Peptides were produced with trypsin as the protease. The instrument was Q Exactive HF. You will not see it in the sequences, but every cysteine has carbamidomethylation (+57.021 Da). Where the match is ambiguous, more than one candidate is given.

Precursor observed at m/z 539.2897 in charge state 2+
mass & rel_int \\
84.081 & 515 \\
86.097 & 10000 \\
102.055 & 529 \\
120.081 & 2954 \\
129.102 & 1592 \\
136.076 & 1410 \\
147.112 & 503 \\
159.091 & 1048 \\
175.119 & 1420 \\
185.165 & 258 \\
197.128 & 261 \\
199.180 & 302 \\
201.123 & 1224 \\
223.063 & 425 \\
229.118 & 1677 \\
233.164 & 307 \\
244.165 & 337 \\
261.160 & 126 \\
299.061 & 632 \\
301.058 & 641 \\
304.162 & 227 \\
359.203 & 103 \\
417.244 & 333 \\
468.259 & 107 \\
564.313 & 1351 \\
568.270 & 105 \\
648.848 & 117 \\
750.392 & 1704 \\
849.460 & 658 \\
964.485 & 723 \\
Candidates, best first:
1) IDVWFLER | firm, 99%
Monoisotopic mass: 1076.5655 Da; Precursor error: -0.6 ppm; Intensity explained: 77%; Cleavages seen: 7 of 7; Precursor neutral mass: 1076.565 Da; Stretches of unproven order: none
What each peak is:
  175.119 y1 +R
  304.162 y2 +E
  417.244 y3 +L
  564.313 y4 +F
  750.392 y5 +W
  849.460 y6 +V
  964.485 y7 +D
  229.118 b2 +ID
  201.123 a2
  233.164 int. FL-CO
  261.160 int. FL
  86.097 immonium L/I
  102.055 immonium E
  120.081 immonium F
  159.091 immonium W